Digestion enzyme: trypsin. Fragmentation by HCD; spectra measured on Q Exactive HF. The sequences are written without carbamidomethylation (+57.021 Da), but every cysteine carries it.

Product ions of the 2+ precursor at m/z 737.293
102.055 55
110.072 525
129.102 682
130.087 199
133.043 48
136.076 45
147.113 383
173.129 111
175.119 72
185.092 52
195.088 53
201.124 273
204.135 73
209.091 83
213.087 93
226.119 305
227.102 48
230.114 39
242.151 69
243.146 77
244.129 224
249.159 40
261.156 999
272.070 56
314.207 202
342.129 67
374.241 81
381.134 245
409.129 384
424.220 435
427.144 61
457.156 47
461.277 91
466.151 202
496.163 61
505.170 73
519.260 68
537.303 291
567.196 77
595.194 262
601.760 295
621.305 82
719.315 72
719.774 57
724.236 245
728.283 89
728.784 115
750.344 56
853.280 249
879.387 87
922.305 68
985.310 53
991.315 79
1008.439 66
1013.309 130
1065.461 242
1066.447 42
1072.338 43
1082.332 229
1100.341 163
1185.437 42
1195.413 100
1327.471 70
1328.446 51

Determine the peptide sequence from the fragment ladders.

Precursor at m/z 737.293 and 2+, hence neutral mass 1472.571 Da.

y series | from C-terminus | start H2O + H+ (19.018):
y1 147.113: +128.095 = K
y2 261.156: +114.043 = N
y3 374.241: +113.085 = L/I
y4 461.277: +87.036 = S
y5 621.305: +160.028 = C(+57.02)
y6 750.344: +129.039 = E
y7 879.387: +129.043 = E
y8 1008.439: +129.052 = E
y9 1065.461: +57.022 = G
Whole peptide (MH+) minus the last y ion: 408.12 = a gap, not read here

From a start of one proton (1.007), the b ions read from the N-terminal end:
b? 272.070: +271.063 = a gap, not read here
b? 409.129: +137.059 = H
b? 466.151: +57.022 = G
b? 595.194: +129.043 = E
b? 724.236: +129.042 = E
b? 853.280: +129.044 = E
b? 1013.309: +160.029 = C(+57.02)
b? 1100.341: +87.032 = S
b? 1327.471: +227.130 = perhaps A + R, or L/I + N, or Q + V (order unknown)
MH+ less water exceeds the last b ion by 128.10, corresponding to K

Combined: [271.063 Da]HGEEECSLNK. These steps give only the mass of each gap. Any L could be I.

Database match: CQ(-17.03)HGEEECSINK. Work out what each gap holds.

C(+57.02)Q(-17.03) accounts for the 271.063 gap (calc. 271.063).
The peptide's calculated mass is 1472.566 Da.

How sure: probable, 90%
Fragment annotation:
y1	147.113
y2	261.156
y3	374.241
y4	461.277
y5	621.305
y6	750.344
y7	879.387
y8	1008.439
y9	1065.461
y10++	601.760
b2	272.070
b3	409.129
b4	466.151
b5	595.194
b6	724.236
b7	853.280
b7++	427.144
b8	1013.309
b9	1100.341
b11	1327.471
y1-H2O	129.102
y1-NH3	130.087
y2-H2O	243.146
y2-NH3	244.129
b9-H2O	1082.332
b10-H2O	1195.413
a1	133.043
a3	381.134
a5	567.196
a8	985.310
parent-H2O++	728.283
parent-NH3++	728.784
int. SI-CO	173.129
int. HG	195.088
int. SI	201.124
imm(E)	102.055
imm(H)	110.072